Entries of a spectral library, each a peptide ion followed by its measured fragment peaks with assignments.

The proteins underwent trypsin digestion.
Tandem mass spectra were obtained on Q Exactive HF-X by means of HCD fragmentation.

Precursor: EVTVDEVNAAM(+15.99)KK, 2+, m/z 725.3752
129.104 = 12 = y1-H2O
147.115 = 12 = y1
173.131 = 31
183.115 = 16
201.126 = 100 = a2
211.111 = 16 = b2-H2O
229.121 = 44 = b2
245.081 = 7 = internal-DE
248.163 = 18
275.211 = 10 = y2
294.149 = 14
312.159 = 74 = b3-H2O
316.154 = 23 = internal-TVD
330.170 = 45 = b3
365.223 = 11
383.234 = 13
393.218 = 12
411.229 = 32 = b4-H2O
413.219 = 14
422.249 = 13 = y3
433.225 = 8
445.197 = 7 = internal-TVDE
453.215 = 7
478.243 = 7
484.257 = 14
490.773 = 32
493.289 = 14 = y4
510.258 = 7
511.261 = 33 = y9^2
526.256 = 11 = b5-H2O
532.291 = 7
544.267 = 8 = b5
560.794 = 25 = y10^2
562.270 = 10
564.326 = 12 = y5
579.307 = 29
611.318 = 89 = y11^2
614.371 = 9 = y6-CH4SO
617.328 = 7
626.333 = 27
655.304 = 12 = b6-H2O
660.856 = 11 = y12^2
661.349 = 8
678.368 = 42 = y6
684.370 = 25
693.376 = 35 = prec-CH4SO^2
707.390 = 57
707.867 = 7
708.376 = 67
713.437 = 8 = y7-CH4SO
716.370 = 62 = prec-H2O^2
777.438 = 29 = y7
842.484 = 10 = y8-CH4SO
906.483 = 32 = y8
957.510 = 32 = y9-CH4SO
980.539 = 40
992.449 = 6
1004.492 = 7 = y9-NH3
1021.511 = 100 = y9
1056.579 = 9 = y10-CH4SO
1093.490 = 8
1120.582 = 31 = y10
1157.630 = 15 = y11-CH4SO
1221.628 = 40 = y11
Probability: 0.99

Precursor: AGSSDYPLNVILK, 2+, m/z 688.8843
102.057 = 5
120.083 = 7
129.068 = 8 = b2
129.104 = 7 = y1-H2O
130.088 = 4 = y1-NH3
136.077 = 10 = Imm-Y
143.120 = 30
147.115 = 12 = y1
175.121 = 27
185.167 = 7
198.090 = 4 = b3-H2O
213.163 = 8
216.100 = 8 = b3
226.086 = 4
229.134 = 5
242.190 = 46 = y2-H2O
260.201 = 8 = y2
270.185 = 22
272.091 = 6 = internal-SSD-H2O
285.122 = 5 = b4-H2O
288.207 = 4
290.102 = 7 = internal-SSD
325.191 = 5 = internal-PLN
330.170 = 20
342.218 = 8
373.285 = 8 = y3
382.141 = 7
398.774 = 5 = y7^2
400.151 = 9 = b5-H2O
418.163 = 7 = b5
424.261 = 10 = internal-PLNV
443.257 = 8
472.330 = 100
480.307 = 4 = y8^2
535.219 = 3
537.349 = 8 = internal-PLNVI
563.219 = 4 = b6-H2O
586.404 = 4 = y5
598.379 = 4
603.807 = 5
644.381 = 15
650.428 = 4 = internal-PLNVIL
670.395 = 4
671.380 = 7
699.491 = 4 = y6
712.861 = 5
727.422 = 7
752.400 = 5
796.540 = 63 = y7
798.451 = 13
807.394 = 5
819.908 = 5
835.451 = 6
881.363 = 4
920.478 = 5
922.479 = 5
938.502 = 4
959.606 = 18 = y8
995.529 = 23
1069.545 = 5
1074.634 = 10 = y9
1108.614 = 41
1161.667 = 6 = y10
1207.688 = 4
Probability: 0.99

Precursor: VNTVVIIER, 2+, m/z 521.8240
102.057 = 13 = Imm-E
104.055 = 15
110.073 = 100
120.083 = 17
129.104 = 13
136.077 = 20
143.120 = 17
147.115 = 15
169.099 = 14
173.131 = 11
175.121 = 41 = y1
183.116 = 11
185.167 = 37
192.113 = 43
197.095 = 13 = b2-NH3
213.162 = 16
214.121 = 40 = b2
223.158 = 29
235.111 = 29
246.159 = 31
251.154 = 20
254.154 = 11
257.165 = 31
267.120 = 26
269.115 = 13
285.165 = 18
294.185 = 25
297.159 = 29 = b3-H2O
315.170 = 26 = b3
318.687 = 46
356.235 = 13
374.203 = 16
382.156 = 21
383.219 = 71
400.167 = 80
401.227 = 51
401.559 = 39
401.893 = 13
417.250 = 15 = y3
426.725 = 21
456.265 = 14
463.284 = 13 = y8-H2O^2
470.736 = 11
476.263 = 21
488.591 = 22
488.925 = 21
489.259 = 13
496.310 = 13
513.285 = 44
530.336 = 39 = y4
553.328 = 23
612.318 = 12
629.406 = 94 = y5
636.367 = 20
660.355 = 70
728.477 = 36 = y6
746.423 = 12
747.420 = 19
759.425 = 51
765.409 = 12
829.526 = 54 = y7
852.443 = 40
943.568 = 14 = y8
951.513 = 13
Probability: 0.99

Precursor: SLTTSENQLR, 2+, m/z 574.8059
101.073 = 15 = Imm-Q
117.104 = 6
129.104 = 15
130.088 = 7
141.104 = 13
147.079 = 4
147.115 = 18
158.094 = 4 = y1-NH3
169.099 = 15
173.095 = 11
173.131 = 53 = a2
175.122 = 21 = y1
185.095 = 5
201.090 = 75
201.124 = 22 = b2
203.105 = 5
211.110 = 4
217.136 = 13
226.122 = 4
228.137 = 61
239.153 = 9
240.137 = 21
242.153 = 7
245.130 = 21
257.164 = 41
258.147 = 63
272.164 = 7
275.175 = 82
285.196 = 4
288.207 = 17 = y2
300.159 = 53
302.175 = 5 = b3
313.192 = 4
316.164 = 4
317.186 = 26
331.165 = 11
339.207 = 8
357.224 = 5
369.181 = 4
373.184 = 10
374.244 = 100
400.226 = 8
410.210 = 4
428.219 = 41
429.217 = 4
433.235 = 7
443.728 = 5
446.228 = 3
456.736 = 10
503.289 = 10
508.295 = 8
530.311 = 8 = y4
539.298 = 10
556.323 = 14
557.307 = 28
659.357 = 8 = y5
710.357 = 6
746.389 = 27 = y6
781.394 = 10
847.437 = 21 = y7
910.437 = 6
948.487 = 30 = y8
981.474 = 16
1052.514 = 11
Probability: 0.99

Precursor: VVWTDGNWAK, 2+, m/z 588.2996
101.073 = 12
104.055 = 17
120.083 = 10
129.104 = 16 = y1-H2O
130.067 = 12
130.088 = 11 = y1-NH3
132.082 = 8
136.078 = 8
143.120 = 8
147.115 = 19 = y1
159.094 = 65 = Imm-W
166.088 = 7
170.063 = 5
171.151 = 88 = a2
183.115 = 6
183.152 = 6
187.089 = 7
197.131 = 11
199.147 = 29 = b2
199.182 = 9
201.126 = 100 = y2-NH3
211.147 = 15
218.153 = 7 = y2
229.068 = 5
229.121 = 40
230.081 = 7
243.112 = 9
246.094 = 14
248.164 = 8
254.166 = 5
260.200 = 6
263.146 = 17
286.156 = 16
288.139 = 6 = internal-WT
303.208 = 9
326.174 = 16
326.212 = 9
344.149 = 19
357.129 = 8
374.153 = 16
404.233 = 8 = y3
456.239 = 7
473.293 = 10
480.721 = 15 = y8-NH3^2
500.271 = 42 = y4-H2O
544.361 = 7
545.356 = 11
575.303 = 19 = y5
591.343 = 9
613.365 = 6
670.380 = 39
690.330 = 25 = y6
702.383 = 6
719.400 = 12
791.378 = 40 = y7
801.422 = 22
832.493 = 9
845.469 = 8
846.477 = 11
929.484 = 12
946.541 = 6
947.517 = 24
959.450 = 6 = y8-H2O
977.460 = 58 = y8
Probability: 0.90

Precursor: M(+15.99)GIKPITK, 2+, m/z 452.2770
101.072 = 9
102.056 = 5
110.073 = 9
129.104 = 67 = y1-H2O
130.088 = 26 = y1-NH3
136.063 = 29
136.077 = 16
141.104 = 5
145.099 = 7
147.115 = 42 = y1
175.121 = 12
177.073 = 5 = a2
197.131 = 5
205.067 = 13 = b2
226.085 = 6
226.122 = 5
226.157 = 6
229.625 = 11
230.080 = 11
230.152 = 7 = y2-H2O
232.144 = 20
246.127 = 22
247.112 = 19
248.164 = 28 = y2
258.136 = 8
264.138 = 19
274.122 = 23
290.157 = 6 = a3
292.134 = 9
300.916 = 6
300.954 = 7
312.053 = 8
318.153 = 27 = b3
373.189 = 5
374.175 = 7
378.755 = 7 = y7^2
383.748 = 6
401.694 = 9
406.762 = 8
411.269 = 6
411.767 = 11
417.379 = 8
420.213 = 6
420.277 = 100 = prec-CH4SO^2
440.294 = 7 = y4-H2O
443.274 = 7 = prec-H2O^2
444.228 = 71
458.239 = 22
458.304 = 28 = y4
460.751 = 8
461.253 = 8
515.264 = 93
586.397 = 16 = y5
590.295 = 12
592.391 = 6 = b6-CH4SO
614.334 = 67
645.342 = 6
656.384 = 11 = b6
693.437 = 9 = b7-CH4SO
756.501 = 10 = y7
757.438 = 6 = b7
766.486 = 5
777.398 = 8
802.378 = 7
Probability: 0.99